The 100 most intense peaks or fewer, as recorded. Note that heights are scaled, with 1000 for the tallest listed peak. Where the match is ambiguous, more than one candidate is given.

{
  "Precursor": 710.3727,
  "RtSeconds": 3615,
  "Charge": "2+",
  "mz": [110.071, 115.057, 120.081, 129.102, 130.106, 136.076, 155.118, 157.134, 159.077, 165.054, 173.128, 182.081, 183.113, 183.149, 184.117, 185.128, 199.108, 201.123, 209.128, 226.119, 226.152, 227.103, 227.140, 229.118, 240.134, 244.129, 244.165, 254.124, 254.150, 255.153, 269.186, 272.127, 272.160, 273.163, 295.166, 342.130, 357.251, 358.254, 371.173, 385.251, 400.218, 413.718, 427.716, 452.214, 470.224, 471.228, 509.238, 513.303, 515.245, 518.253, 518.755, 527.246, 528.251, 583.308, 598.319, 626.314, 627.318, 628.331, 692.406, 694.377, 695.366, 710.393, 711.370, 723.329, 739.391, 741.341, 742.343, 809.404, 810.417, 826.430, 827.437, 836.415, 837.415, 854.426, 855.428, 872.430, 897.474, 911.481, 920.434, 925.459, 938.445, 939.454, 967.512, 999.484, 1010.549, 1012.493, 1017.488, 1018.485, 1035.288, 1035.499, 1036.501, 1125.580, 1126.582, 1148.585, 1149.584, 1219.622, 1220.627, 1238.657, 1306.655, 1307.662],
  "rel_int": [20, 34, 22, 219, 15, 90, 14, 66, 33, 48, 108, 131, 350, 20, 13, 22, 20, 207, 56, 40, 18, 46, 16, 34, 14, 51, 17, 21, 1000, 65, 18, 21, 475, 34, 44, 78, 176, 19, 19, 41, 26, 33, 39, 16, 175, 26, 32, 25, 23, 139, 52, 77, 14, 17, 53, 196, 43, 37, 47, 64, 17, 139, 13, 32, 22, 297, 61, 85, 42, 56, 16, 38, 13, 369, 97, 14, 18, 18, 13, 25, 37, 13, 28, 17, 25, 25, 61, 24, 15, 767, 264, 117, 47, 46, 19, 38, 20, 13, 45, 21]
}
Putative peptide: ISALPEDKGVDLY
Est. probability: 0.99
Formula: C64H102N14O22 | Error: +1.1 ppm | Intensity explained: 68% | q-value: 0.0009 | Protein: EKC/KEOPS complex subunit TP53RK (TP53RK, Q96S44) | Observed mass: 1418.731 Da | Order taken from the database: K8-G9
Identified fragments:
- 136.08: Imm-Y
- 157.13: AL-CO internal
- 159.08: SA internal
- 173.13: a2
- 182.08: y1
- 183.11: b2-H2O
- 184.12: b2-H2O isotope
- 185.13: AL internal
- 199.11: PE-CO internal
- 201.12: b2
- 227.10: PE internal
- 229.12: DL internal
- 244.13: DK internal
- 244.17: a3
- 254.15: b3-H2O
- 255.15: b3-H2O isotope
- 272.16: b3
- 273.16: b3 isotope
- 295.17: y2
- 342.13: PED internal
- 400.22: DKGV internal
- 470.22: PEDK internal
- 471.23: PEDK internal isotope
- 518.25: y9^2
- 518.76: y9^2 isotope
- 527.25: PEDKG internal
- 528.25: PEDKG internal isotope
- 626.31: PEDKGV internal
- 627.32: PEDKGV internal isotope
- 694.38: y6
- 809.40: y7
- 911.48: b9
- 920.43: y8-H2O
- 938.45: y8
- 939.45: y8 isotope
- 1010.55: b10
- 1017.49: y9-H2O
- 1018.49: y9-H2O isotope
- 1035.50: y9
- 1036.50: y9 isotope
- 1125.58: b11
- 1126.58: b11 isotope
- 1148.59: y10
- 1149.58: y10 isotope
- 1219.62: y11
- 1220.63: y11 isotope
- 1238.66: b12
- 1306.66: y12
- 1307.66: y12 isotope

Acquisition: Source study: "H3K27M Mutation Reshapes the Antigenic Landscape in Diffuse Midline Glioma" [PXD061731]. Sample source (organism): Homo sapiens. Sample conditions: strain: BT245; material: cells; genotype: H3K27M knockout (mutant H3F3A allele disrupted); health: diffuse midline glioma, H3K27-altered; treatment: untreated; medium: tumour stem medium; extract: HLA class I immunoprecipitation (W6/32). Sample preparation did not include digestion with a protease. The spectra come from Orbitrap Exploris 480, and fragmentation was by HCD.